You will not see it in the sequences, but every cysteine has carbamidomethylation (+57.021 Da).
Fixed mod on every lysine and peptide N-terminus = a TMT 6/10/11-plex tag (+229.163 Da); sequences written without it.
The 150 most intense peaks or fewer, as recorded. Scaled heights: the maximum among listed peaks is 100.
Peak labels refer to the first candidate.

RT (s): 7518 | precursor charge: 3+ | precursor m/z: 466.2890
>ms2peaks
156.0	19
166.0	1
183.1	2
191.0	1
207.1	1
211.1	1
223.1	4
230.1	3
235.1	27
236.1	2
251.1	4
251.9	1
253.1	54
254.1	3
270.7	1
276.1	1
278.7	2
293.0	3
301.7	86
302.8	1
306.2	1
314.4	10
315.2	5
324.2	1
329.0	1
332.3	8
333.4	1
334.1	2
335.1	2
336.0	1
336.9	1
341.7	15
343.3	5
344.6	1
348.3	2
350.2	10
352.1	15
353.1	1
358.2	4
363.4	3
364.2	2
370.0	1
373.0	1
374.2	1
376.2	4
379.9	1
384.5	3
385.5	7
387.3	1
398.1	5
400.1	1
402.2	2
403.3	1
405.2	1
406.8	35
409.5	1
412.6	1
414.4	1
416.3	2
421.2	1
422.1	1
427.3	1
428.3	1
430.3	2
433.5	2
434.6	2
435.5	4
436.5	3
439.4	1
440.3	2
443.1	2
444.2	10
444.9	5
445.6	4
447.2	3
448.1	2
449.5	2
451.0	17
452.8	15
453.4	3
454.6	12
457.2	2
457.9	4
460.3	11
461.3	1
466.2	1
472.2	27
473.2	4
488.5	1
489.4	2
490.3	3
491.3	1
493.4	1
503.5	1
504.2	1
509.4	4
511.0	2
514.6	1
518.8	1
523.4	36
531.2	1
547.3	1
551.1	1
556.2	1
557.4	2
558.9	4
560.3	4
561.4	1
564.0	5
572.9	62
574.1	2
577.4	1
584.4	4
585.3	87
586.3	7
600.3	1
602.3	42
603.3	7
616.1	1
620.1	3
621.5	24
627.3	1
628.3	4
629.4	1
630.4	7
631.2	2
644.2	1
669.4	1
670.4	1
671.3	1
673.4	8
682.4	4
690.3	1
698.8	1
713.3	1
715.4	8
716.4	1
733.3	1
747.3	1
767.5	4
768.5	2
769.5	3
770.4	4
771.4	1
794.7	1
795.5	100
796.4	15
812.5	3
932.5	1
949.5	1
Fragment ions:
* 156.0 = y1+
* 235.1 = y2-H2O+
* 253.1 = y2+
* 301.7 = y5++
* 341.7 = b4++
* 343.3 = b1+
* 352.1 = y3+
* 353.1 = y3+ iso1
* 358.2 = y6++
* 406.8 = y7++
* 444.2 = a2+
* 447.2 = y4-H2O+
* 460.3 = prec-H2O+++
* 472.2 = b2+
* 473.2 = b2+ iso1
* 523.4 = b7++
* 557.4 = a3+
* 572.9 = b8++
* 585.3 = b3+
* 586.3 = b3+ iso1
* 602.3 = y5+
* 603.3 = y5+ iso1
* 621.5 = b9++
* 682.4 = b4+
* 715.4 = y6+
* 716.4 = y6+ iso1
* 795.5 = b5+
* 796.4 = b5+ iso1
* 812.5 = y7+
Potential peptides:
  IEIPIHIVPH - 99%
Modified residues: only the fixed ones
Calculated mass: 1395.8441 Da
Mass error: +0.8 ppm
Share of listed intensity explained: 70%
Bond coverage: 8 of 9
From protein: Lys-63-specific deubiquitinase BRCC36 (BRCC3, P46736)
Location: 212-221
Taxon: Homo sapiens
Precursor neutral mass: 1395.845 Da
Cleavage: one end was not made by the enzyme
Stretches of unproven order: H6-I7

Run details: The material is from Homo sapiens. Conditions of this sample: run type: fraction series; strain: Jurkat; material: cells; health: T-cell acute lymphoblastic leukemia cell line; time: 4 hours; tmt channels: vehicle (DMSO) x3, ALV1 1 µM, ALV2 1 µM; fraction: 6. Proteins were cut into peptides with trypsin. The measurements used Orbitrap Fusion Lumos as the mass spectrometer and CID for fragmentation. The fragment scans are low resolution (about ±0.5 m/z).